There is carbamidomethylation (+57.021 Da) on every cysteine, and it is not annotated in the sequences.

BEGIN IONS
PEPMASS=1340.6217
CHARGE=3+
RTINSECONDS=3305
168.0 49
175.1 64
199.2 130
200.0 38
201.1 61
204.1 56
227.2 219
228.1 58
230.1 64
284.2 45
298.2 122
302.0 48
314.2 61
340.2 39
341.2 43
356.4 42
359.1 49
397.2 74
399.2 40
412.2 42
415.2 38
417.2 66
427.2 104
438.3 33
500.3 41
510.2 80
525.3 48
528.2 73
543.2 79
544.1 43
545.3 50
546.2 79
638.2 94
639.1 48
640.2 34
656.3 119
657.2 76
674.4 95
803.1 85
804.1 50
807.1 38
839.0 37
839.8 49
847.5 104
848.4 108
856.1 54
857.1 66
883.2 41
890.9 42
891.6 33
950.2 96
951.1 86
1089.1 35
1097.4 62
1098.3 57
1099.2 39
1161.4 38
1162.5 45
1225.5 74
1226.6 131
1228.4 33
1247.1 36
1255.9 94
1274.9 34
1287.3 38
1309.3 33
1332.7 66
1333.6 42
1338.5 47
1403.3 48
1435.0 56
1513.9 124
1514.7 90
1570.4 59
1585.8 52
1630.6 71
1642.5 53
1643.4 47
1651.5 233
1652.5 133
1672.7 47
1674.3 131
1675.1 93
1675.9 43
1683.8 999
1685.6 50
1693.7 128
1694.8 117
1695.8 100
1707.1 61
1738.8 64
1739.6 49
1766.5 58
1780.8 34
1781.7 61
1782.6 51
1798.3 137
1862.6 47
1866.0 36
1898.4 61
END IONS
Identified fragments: 175.1 (y1+), 417.2 (y3+), 546.2 (y4+), 674.4 (y5+), 803.1 (y6+), 950.2 (y7+), 1097.4 (y8+), 1225.5 (y9+), 1338.5 (y10+), 1693.7 (y13+), 847.5 (y13++), 1780.8 (y14+), 890.9 (y14++), 1162.5 (y19++), 1226.6 (y20++), 227.2 (b2+), 298.2 (b3+), 427.2 (b4+), 510.2 (b5-H2O+), 638.2 (b6-H2O+), 199.2 (a2+), 656.3 (b6+ or y5-H2O+), 639.1 (b6-H2O+ 13C), 804.1 (y6+ 13C), 1694.8 (y13+ 13C)
Rank 1: ILAETQPELGTWGDGKGEDELSPEEIQM(ox)FEQENQR - 0.99
Modifications: oxidation on M28 | Elemental formula: C171H263N45O65S | Matched intensity: 29% | Bonds covered: 16 of 34 | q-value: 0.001 | Source protein: Syntaxin-18 (STX18, Q9P2W9) | Protein's organism: Homo sapiens | Measured neutral mass: 4018.843 Da | Order taken from the database: T5-G15, G17-L21, P23-E25, N33-Q34

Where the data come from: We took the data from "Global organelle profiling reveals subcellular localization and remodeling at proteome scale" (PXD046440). Organisms in this study: Homo sapiens and Human coronavirus OC43. The study maps the subcellular location of human proteins by immuno-capture of organelles and subcellular structures from HEK293 cells carrying CRISPR-introduced endogenous tags, followed by mass spectrometry. It also profiles how protein localization changes after infection with coronavirus OC43. A centrifugation-based nuclear/organelle/cytosol fractionation complements the immunoprecipitations. Experimental condition: strain: HEK293; material: cells. The enzyme used for digestion was trypsin. Which instrument and fragmentation? Orbitrap Fusion Lumos and HCD. Fragment tolerance: 0.5 m/z.